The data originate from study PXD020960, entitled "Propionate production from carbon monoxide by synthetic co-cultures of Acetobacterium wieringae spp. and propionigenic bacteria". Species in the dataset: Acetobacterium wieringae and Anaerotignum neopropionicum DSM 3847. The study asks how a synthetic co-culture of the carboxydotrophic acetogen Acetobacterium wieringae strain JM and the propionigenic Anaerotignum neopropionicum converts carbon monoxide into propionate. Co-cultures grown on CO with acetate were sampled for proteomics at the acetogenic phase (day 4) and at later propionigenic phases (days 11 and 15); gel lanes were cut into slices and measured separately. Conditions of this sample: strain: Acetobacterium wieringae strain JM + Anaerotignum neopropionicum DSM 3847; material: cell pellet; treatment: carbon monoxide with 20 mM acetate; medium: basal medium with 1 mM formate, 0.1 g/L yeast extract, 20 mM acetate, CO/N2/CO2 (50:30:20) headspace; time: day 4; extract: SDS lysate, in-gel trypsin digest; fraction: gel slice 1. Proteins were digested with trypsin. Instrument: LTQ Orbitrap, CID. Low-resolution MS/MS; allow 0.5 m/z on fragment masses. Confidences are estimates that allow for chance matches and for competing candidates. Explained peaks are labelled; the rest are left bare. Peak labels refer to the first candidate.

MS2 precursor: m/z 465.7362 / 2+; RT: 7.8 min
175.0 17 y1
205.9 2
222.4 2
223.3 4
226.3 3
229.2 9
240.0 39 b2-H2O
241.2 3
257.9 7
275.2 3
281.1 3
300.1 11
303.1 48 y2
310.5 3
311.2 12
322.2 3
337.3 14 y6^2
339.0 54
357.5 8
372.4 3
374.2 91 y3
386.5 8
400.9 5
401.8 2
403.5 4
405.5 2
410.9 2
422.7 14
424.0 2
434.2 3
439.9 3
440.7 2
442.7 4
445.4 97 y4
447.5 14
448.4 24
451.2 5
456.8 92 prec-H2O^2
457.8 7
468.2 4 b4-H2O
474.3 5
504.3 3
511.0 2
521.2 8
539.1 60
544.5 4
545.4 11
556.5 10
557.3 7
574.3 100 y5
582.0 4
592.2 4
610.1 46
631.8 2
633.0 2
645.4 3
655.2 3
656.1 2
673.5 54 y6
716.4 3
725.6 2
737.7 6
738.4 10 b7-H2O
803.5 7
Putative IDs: {"EQVEAAQR": "99%"}
Mods: none
Chemical formula: C37H63N13O15
Calculated monoisotopic mass: 929.4567 Da
Error: +1.3 ppm
Bond coverage: 6 of 7
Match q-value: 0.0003
From protein: HAMP domain-containing protein (FXB42_13780, A0A5D0WIE9)
Location: 379-386
Precursor neutral mass: 929.458 Da
Order not fixed by the main ion series: E1-Q2